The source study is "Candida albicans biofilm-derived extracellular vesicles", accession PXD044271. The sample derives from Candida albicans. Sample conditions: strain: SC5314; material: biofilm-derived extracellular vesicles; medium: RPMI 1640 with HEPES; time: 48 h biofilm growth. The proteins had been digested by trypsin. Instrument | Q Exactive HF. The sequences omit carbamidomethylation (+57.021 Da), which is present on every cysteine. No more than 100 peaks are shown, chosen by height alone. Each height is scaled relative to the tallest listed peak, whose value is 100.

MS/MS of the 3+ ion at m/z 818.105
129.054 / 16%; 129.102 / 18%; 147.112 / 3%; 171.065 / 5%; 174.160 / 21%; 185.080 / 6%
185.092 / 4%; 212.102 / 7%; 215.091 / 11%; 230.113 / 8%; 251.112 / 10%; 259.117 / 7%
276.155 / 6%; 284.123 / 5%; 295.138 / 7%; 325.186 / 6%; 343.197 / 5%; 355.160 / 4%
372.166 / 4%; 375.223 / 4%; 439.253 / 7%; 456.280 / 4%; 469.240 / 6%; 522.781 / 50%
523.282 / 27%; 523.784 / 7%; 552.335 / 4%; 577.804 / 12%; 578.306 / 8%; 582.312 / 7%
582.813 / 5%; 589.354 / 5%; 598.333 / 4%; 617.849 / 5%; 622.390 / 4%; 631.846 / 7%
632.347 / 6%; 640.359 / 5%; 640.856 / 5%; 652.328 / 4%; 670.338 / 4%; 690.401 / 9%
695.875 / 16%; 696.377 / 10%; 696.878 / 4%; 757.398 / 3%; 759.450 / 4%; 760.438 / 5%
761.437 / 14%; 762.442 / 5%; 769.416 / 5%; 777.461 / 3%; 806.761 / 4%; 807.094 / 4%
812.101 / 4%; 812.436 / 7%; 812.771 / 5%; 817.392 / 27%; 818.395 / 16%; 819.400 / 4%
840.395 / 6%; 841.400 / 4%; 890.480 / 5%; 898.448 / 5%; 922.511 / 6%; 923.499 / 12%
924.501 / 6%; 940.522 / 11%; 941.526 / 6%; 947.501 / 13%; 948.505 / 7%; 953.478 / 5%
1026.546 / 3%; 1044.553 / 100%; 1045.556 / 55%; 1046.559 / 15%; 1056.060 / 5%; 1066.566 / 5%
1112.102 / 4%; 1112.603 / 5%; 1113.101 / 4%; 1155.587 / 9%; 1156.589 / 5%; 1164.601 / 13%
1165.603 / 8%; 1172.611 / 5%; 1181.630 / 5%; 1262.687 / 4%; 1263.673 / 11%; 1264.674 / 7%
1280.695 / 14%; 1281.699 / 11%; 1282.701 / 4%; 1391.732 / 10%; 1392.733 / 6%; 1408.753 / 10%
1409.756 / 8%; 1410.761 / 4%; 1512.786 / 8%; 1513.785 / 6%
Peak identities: y(1)-H2O at 129.102 | y(1) at 147.112 | int PS at 185.092 | b(2)-H2O at 212.102 | b(2) at 230.113 | y(2) at 276.155 | int PGE at 284.123 | b(3)-H2O at 325.186 | b(3) at 343.197 | int PGEA at 355.160 | int AHY at 372.166 | y(3) at 375.223 | b(4)-NH3 at 439.253 | b(4) at 456.280 | int PSGVQ at 469.240 | y(10)^2+ at 522.781 | y(10)^2+ isotope at 523.282 | y(10)^2+ 2nd isotope at 523.784 | b(5)-NH3 at 552.335 | y(11)-H2O^2+ at 577.804 | y(11)-H2O^2+ isotope at 578.306 | b(11)-H2O^2+ at 582.312 | b(11)-H2O^2+ isotope at 582.813 | y(5) at 589.354 | b(6)-H2O at 622.390 | b(12)-H2O^2+ at 631.846 | b(12)-H2O^2+ isotope at 632.347 | b(12)^2+ at 640.856 | y(6) at 690.401 | b(13)-H2O^2+ at 695.875 | b(13)-H2O^2+ isotope at 696.377 | b(13)-H2O^2+ 2nd isotope at 696.878 | b(7)-H2O at 759.450 | b(7)-NH3 at 760.438 | y(7) at 761.437 | y(7) isotope at 762.442 | b(7) at 777.461 | parent-H2O^3+ at 812.101 | parent-NH3^3+ at 812.436 | parent-NH3^3+ isotope at 812.771 | y(8) at 890.480 | y(17)-NH3^2+ at 898.448 | b(8)-H2O at 922.511 | b(8)-NH3 at 923.499 | b(8)-NH3 isotope at 924.501 | b(8) at 940.522 | b(8) isotope at 941.526 | y(9) at 947.501 | y(9) isotope at 948.505 | y(10)-H2O at 1026.546 | y(10) at 1044.553 | y(10) isotope at 1045.556 | y(10) 2nd isotope at 1046.559 | y(21)^2+ at 1112.102 | y(21)^2+ isotope at 1112.603 | y(21)^2+ 2nd isotope at 1113.101 | y(11)-NH3 at 1155.587 | y(11)-NH3 isotope at 1156.589 | b(11)-NH3 at 1164.601 | b(11)-NH3 isotope at 1165.603 | y(11) at 1172.611 | b(11) at 1181.630 | b(12)-H2O at 1262.687 | b(12)-NH3 at 1263.673 | b(12)-NH3 isotope at 1264.674 | b(12) at 1280.695 | b(12) isotope at 1281.699 | b(12) 2nd isotope at 1282.701 | b(13)-NH3 at 1391.732 | b(13)-NH3 isotope at 1392.733 | b(13) at 1408.753 | b(13) isotope at 1409.756 | b(13) 2nd isotope at 1410.761 | y(15) at 1512.786 | y(15) isotope at 1513.785
Potential peptides:
1. QTILIAHYPSGVQPGEATTLVEK | 99%
PTMs: none
Calculated monoisotopic mass: 2451.3009 Da
Intensity explained: 79%
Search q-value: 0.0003
Protein's organism: Candida albicans
Precursor neutral mass: 2451.293 Da
Residues the ladder does not order: Q1-T2, I5-H7, P9-G11, T19-L20